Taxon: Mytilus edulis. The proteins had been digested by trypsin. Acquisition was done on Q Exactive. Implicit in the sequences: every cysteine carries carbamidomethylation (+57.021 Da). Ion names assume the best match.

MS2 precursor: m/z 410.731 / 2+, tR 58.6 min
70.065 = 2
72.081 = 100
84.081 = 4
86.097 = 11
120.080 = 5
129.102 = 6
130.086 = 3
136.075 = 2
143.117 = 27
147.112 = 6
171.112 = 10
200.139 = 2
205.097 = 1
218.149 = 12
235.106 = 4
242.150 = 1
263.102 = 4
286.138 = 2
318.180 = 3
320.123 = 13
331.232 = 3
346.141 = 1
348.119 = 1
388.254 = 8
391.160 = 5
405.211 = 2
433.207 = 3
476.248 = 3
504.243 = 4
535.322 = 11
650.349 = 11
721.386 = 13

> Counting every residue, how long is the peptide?
Number of residues: 8.

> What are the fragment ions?
72.081 imm V | 84.081 imm K-17 | 86.097 imm L/I | 120.080 imm F | 129.102 y1-18 | 130.086 y1-17 | 143.117 a2 | 147.112 y1 | 171.112 b2 | 200.139 y2-18 | 205.097 FG internal | 218.149 y2 | 235.106 DF-28 internal | 242.150 GLA internal | 263.102 DF internal | 286.138 b3 | 318.180 FGL internal | 320.123 DFG internal | 331.232 y3 | 388.254 y4 | 391.160 ADFG internal | 405.211 a4 | 433.207 b4 | 535.322 y5 | 650.349 y6 | 721.386 y7

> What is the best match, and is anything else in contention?
VADFGLAK (0.99)

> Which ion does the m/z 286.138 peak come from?
m/z 286.138 is assigned as b3, that is, the first 3 residues (VAD), charge 1+.